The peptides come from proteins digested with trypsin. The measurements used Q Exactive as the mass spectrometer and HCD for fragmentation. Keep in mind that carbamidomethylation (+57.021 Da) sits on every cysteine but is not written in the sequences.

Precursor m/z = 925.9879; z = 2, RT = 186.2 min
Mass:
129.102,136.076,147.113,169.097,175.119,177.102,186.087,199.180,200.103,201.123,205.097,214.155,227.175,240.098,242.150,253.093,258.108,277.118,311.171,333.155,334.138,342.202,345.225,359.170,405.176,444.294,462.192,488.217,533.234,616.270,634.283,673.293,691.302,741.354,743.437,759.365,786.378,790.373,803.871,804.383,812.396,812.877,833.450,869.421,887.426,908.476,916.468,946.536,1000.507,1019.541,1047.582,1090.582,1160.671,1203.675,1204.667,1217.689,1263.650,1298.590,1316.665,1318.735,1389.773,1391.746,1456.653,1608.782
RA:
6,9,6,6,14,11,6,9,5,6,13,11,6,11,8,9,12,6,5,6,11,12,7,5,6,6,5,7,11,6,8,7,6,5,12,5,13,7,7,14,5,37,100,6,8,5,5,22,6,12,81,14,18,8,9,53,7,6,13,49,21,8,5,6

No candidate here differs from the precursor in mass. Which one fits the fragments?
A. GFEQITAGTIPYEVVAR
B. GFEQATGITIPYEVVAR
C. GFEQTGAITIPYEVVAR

Answer: B
Matched b and y ion counts: 11 for A, 16 for B and 13 for C.

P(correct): 99%
Matched peaks:
175.119 y1 +R
345.225 y3 +VA
444.294 y4 +V
833.450 y7 +PYE
946.536 y8 +I
1047.582 y9 +T
1160.671 y10 +I
1217.689 y11 +G
1318.735 y12 +T
1389.773 y13 +A
205.097 b2 +GF
334.138 b3 +E
533.234 b5 +QA
634.283 b6 +T
691.302 b7 +G
804.383 b8 +I
616.270 b6-H2O
673.293 b7-H2O
786.378 b8-H2O
887.426 b9-H2O
1000.507 b10-H2O
177.102 a2
200.103 internal QA
240.098 internal EQ-H2O
258.108 internal EQ
277.118 internal FE
405.176 internal FEQ
136.076 Imm-Y